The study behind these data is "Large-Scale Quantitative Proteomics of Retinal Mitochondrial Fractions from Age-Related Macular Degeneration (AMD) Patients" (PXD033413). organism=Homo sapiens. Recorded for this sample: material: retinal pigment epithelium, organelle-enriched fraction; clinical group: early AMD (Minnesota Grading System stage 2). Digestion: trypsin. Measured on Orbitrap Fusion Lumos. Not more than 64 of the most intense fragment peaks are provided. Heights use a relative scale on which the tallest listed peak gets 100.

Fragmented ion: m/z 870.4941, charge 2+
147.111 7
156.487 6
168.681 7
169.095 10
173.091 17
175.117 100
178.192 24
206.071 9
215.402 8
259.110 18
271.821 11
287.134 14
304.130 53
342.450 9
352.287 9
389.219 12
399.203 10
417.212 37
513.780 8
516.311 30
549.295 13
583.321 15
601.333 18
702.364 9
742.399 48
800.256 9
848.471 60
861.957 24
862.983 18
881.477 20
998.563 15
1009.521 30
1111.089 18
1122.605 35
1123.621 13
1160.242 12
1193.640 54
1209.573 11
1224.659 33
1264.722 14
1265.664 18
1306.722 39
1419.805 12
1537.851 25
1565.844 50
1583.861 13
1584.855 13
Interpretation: TAMLLALQRPELVER [99%]
Chemical formula: C76H134N22O22S
Calculated monoisotopic mass: 1738.9764 Da
Cleavages seen: 8 of 14
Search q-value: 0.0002
Observed mass: 1738.974 Da
Order taken from the database: T1-A2, L5-A6, Q8-R9, P10-E11, L12-E14
Peak labels: 173.09: b(2); 175.12: y(1); 287.13: y(2)-NH3; 304.13: b(3); 389.22: a(4); 399.20: b(4)-H2O; 417.21: b(4); 513.78: y(8)++; 516.31: y(4); 583.32: b(6)-H2O; 601.33: b(6); 742.40: y(6); 861.96: p-NH3++; 881.48: y(7)-NH3; 998.56: b(9); 1009.52: y(8)-NH3; 1122.61: y(9)-NH3; 1193.64: y(10)-NH3; 1224.66: b(11); 1306.72: y(11)-NH3; 1419.81: b(13)-NH3; 1537.85: a(14); 1565.84: b(14)